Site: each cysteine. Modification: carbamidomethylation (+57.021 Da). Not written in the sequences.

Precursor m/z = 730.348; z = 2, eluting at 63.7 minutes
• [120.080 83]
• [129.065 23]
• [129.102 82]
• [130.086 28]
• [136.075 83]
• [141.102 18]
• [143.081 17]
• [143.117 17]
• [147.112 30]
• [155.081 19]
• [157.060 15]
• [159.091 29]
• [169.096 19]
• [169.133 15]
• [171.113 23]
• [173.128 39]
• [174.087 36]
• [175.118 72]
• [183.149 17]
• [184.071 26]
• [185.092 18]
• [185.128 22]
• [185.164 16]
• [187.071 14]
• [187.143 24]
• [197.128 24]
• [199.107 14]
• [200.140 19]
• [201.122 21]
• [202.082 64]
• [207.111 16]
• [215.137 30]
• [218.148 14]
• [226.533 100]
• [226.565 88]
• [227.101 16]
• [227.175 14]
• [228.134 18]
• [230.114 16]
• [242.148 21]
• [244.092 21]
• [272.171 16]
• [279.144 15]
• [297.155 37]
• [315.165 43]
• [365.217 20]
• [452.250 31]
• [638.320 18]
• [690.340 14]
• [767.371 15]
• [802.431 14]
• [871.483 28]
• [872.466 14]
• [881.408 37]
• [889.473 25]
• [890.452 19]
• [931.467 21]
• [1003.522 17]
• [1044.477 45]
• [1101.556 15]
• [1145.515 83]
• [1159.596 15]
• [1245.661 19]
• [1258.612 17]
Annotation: imm. F (120.080), y1-H2O (129.102), y1-NH3 (130.086), imm. Y (136.075), y1 (147.112), imm. W (159.091), a2 (174.087), b2-H2O (184.071), int(IT-CO) (187.143), int(IT-H2O) (197.128), y2-H2O (200.140), y2-NH3 (201.122), b2 (202.082), int(IT) (215.137), y2 (218.148), int(NE) (244.092), b3-H2O (297.155), b3 (315.165), y3 (365.217), y4 (452.250), y5 (638.320), y6 (767.371), y7 (881.408), y8 (1044.477), y9 (1145.515), y10 (1258.612)
Candidates:
1. NSITYNEWSFAK: 0.99
PTMs: none; Molecular formula: C67H94N16O21; Calculated monoisotopic mass: 1458.6779 Da; Bonds covered: 10 of 11; Neutral mass: 1458.681 Da; Residues whose order the peaks leave open: N1-S2

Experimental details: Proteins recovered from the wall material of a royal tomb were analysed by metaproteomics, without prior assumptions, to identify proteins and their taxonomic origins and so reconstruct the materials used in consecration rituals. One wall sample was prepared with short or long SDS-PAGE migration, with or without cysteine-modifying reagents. The digestion used trypsin. Spectra from Orbitrap Exploris 480.